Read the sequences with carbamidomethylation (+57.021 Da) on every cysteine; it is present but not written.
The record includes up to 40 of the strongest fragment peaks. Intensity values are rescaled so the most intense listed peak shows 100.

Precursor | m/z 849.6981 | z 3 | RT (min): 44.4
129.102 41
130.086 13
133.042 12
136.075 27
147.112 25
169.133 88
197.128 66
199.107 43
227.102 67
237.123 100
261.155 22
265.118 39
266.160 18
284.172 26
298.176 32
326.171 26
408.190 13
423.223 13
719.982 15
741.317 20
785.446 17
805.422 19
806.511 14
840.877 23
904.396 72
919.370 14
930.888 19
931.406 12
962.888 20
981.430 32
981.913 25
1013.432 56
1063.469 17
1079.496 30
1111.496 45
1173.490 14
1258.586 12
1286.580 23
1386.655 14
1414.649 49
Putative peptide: VPEPVTSCEAYEEDRETFM[Oxidation]NK 90%
Modifications: oxidation on M19 | Molecular formula: C107H163N27O41S2 | Share of listed intensity explained: 39% | Cleavages seen: 8 of 20 | Source protein: Alpha-fetoprotein (AFP, P02771) | Protein positions: 141-161 | Protein's organism: Homo sapiens | Observed mass: 2546.072 Da
What each peak is: 169.13 [a2] | 197.13 [b2] | 129.10 [y1-H2O] | 298.18 [a3] | 981.43 [b9-H2O] | 136.08 [imm. Y] | 326.17 [b3] | 147.11 [y1] | 261.16 [y2] | 741.32 [y18^3+] | 962.89 [y15^2+] | 930.89 [y15-CH4SO^2+] | 919.37 [y14^2+] | 408.19 [y3] | 130.09 [y1-NH3] | 423.22 [b4] | 133.04 [imm. C(cam)]

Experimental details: The sample material stems from Homo sapiens. Fragmented using HCD.